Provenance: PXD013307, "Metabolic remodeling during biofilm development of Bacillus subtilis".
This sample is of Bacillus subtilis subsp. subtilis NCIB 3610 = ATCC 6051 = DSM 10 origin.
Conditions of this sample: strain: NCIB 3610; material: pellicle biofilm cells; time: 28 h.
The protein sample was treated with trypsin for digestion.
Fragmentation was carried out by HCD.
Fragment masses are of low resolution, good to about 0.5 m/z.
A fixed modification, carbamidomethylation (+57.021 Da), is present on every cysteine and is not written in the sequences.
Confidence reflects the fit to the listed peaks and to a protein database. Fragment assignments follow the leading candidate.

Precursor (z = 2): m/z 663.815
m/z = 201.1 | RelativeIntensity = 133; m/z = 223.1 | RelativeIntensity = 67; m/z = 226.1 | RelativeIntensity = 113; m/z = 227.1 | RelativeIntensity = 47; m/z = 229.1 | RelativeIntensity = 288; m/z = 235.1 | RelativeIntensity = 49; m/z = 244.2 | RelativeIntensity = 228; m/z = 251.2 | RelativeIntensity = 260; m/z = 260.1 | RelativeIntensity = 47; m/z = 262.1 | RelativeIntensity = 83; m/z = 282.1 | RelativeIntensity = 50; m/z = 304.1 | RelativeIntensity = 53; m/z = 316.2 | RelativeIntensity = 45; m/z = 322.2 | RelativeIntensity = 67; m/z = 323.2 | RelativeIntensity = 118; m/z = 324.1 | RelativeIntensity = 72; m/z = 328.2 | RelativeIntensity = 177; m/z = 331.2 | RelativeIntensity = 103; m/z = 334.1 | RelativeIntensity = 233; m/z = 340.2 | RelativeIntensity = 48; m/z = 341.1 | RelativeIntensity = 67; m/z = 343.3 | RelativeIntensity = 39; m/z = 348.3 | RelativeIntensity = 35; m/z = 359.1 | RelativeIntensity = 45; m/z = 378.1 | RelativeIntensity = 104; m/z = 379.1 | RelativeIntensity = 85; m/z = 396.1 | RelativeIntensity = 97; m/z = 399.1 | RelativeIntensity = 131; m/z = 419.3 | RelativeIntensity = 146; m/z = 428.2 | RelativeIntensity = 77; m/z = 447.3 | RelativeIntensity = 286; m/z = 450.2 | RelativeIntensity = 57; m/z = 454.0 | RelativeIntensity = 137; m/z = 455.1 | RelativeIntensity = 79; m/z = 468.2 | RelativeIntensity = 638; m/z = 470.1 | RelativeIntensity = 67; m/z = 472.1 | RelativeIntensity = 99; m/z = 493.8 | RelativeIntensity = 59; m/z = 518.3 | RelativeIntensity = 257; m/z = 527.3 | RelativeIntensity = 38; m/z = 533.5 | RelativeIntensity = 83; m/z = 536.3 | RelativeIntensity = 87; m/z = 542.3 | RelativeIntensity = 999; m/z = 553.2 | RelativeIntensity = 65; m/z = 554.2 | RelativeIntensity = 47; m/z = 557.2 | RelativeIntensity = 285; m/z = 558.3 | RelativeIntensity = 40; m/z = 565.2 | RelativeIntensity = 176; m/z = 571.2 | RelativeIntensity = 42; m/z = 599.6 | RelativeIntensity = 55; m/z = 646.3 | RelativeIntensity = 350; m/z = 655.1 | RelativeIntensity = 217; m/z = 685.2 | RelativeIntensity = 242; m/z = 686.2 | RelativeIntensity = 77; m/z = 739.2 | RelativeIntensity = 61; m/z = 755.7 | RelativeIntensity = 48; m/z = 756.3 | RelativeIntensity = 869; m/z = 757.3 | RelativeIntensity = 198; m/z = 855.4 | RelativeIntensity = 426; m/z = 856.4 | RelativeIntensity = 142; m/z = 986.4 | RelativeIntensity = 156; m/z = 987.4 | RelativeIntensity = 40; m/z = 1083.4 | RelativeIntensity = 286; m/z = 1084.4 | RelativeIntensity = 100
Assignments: 262.1 is y2 +SR, 399.1 is y3 +H, 470.1 is y4 +A, 557.2 is y5 +S, 685.2 is y6 +Q, 343.3 is y6++, 756.3 is y7 +A, 855.4 is y8 +V, 428.2 is y8++, 986.4 is y9 +M, 493.8 is y9++, 1083.4 is y10 +P, 542.3 is y10++, 341.1 is b3 +ENP, 472.1 is b4 +M, 571.2 is b5 +V, 334.1 is y6-H2O++, 739.2 is y7-NH3, 419.3 is y8-H2O++, 226.1 is b2-H2O, 323.2 is b3-H2O, 553.2 is b5-H2O, 244.2 is b2 or y2-H2O, 558.3 is y5 M+1, 686.2 is y6 M+1, 757.3 is y7 M+1, 856.4 is y8 M+1, 987.4 is y9 M+1, 1084.4 is y10 M+1
Top hit: ENPMVAQSAHSR (prob. 0.99)
Modified residues: none | Elemental formula: C53H87N19O19S | Bond coverage: 9 of 11 | From protein: ATP-dependent protease PrkA (prkA, P39134)